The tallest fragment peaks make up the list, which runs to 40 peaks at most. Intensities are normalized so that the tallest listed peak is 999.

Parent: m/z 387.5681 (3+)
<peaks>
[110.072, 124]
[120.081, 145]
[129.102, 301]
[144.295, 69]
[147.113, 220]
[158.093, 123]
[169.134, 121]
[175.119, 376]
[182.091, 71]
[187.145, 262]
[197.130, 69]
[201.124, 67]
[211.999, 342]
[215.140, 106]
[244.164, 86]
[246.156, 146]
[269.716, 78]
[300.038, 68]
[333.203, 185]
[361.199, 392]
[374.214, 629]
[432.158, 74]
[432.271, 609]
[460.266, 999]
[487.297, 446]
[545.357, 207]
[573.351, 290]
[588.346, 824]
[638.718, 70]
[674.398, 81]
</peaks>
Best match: RGFVLTLQAR
Confidence: 0.99
Mods: none | Elemental formula: C52H89N17O13 | Monoisotopic mass: 1159.6826 Da | Precursor mass error: -0.1 ppm | Explained intensity: 78% | Backbone bonds with an ion: 7 of 9 | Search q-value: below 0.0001 | Taxon: Bacillus subtilis | Precursor neutral mass: 1159.682 Da | Order not shown by the fragments: R1-F3
Annotation: b4 = 460.266 | y5 = 588.346 | y3 = 374.214 | a4 = 432.271 | y4 = 487.297 | b3 = 361.199 | y1 = 175.119 | b5 = 573.351 | int. LT-28 = 187.145 | a5 = 545.357 | a3 = 333.203 | y2 = 246.156 | immonium F = 120.081 | y1-17 = 158.093 | int. LT = 215.140 | b6 = 674.398 | int. LT-18 = 197.130

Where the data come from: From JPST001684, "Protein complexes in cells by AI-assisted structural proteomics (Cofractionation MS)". The specimen is from Bacillus subtilis subsp. subtilis str. 168. Recorded for this sample: strain: 168. Cleavage enzyme: trypsin. The mass spectrometer was Q Exactive.